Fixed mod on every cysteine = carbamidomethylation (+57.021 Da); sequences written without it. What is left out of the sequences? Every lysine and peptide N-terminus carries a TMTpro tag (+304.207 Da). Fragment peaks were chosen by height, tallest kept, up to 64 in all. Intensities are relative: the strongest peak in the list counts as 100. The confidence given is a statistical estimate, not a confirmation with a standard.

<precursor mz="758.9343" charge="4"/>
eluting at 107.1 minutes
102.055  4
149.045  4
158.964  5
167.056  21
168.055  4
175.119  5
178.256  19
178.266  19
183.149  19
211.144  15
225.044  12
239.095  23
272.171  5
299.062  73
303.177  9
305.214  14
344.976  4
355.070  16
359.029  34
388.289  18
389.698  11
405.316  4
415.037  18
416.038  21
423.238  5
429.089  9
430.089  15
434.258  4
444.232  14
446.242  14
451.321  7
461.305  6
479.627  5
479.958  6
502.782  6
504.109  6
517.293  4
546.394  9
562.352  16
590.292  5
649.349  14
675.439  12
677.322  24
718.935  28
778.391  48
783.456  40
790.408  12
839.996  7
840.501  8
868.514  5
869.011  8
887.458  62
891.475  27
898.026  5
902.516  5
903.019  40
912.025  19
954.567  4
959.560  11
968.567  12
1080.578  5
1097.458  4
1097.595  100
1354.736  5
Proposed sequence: ETNELLKELGSLPLPLSASEQR
Posterior probability: 0.99
Also possible: none close
Elemental formula: C121[13C]14H228N30[15N]4O43
Error: +1.0 ppm
Explained intensity: 60%
Bond coverage: 16 of 21
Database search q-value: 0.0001
Taxon: Mus musculus
Stretches of unproven order: T2-N3, L6-K7, P13-L14, A18-E20
Annotation:
| m/z | ion |
|---|---|
| 175.119 | y1+ +R |
| 303.177 | y2+ +Q |
| 590.292 | y5+ +ASE |
| 677.322 | y6+ +S |
| 790.408 | y7+ +L |
| 887.458 | y8+ +P |
| 444.232 | y8++ |
| 1097.595 | y10+ +PL |
| 1354.736 | y13+ +GSL |
| 434.258 | b1+ +E |
| 649.349 | b3+ +TN |
| 778.391 | b4+ +E |
| 891.475 | b5+ +L |
| 718.935 | b7++ +LK |
| 783.456 | b8++ +E |
| 839.996 | b9++ +L |
| 868.514 | b10++ +G |
| 912.025 | b11++ +S |
| 968.567 | b12++ +L |
| 1080.578 | y10-NH3+ |
| 517.293 | b2-H2O+ |
| 903.019 | b11-H2O++ |
| 959.560 | b12-H2O++ |
| 183.149 | int. LP-CO |
| 211.144 | int. LP |
| 546.394 | int. LK |
| 562.352 | int. KE |
| 675.439 | int. LKE |
| 102.055 | immonium E |
| 305.214 | intact tag |
| 840.501 | b9++ M+1 |
| 869.011 | b10++ M+1 |

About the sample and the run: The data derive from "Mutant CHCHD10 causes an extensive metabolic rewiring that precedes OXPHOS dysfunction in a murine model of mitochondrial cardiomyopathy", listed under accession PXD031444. The sample is from Mus musculus. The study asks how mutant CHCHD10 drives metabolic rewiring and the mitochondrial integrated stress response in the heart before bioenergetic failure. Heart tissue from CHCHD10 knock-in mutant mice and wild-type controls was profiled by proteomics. Recorded for this sample: material: heart. The digest was prepared with trypsin. Acquisition: HCD on Orbitrap Fusion Lumos.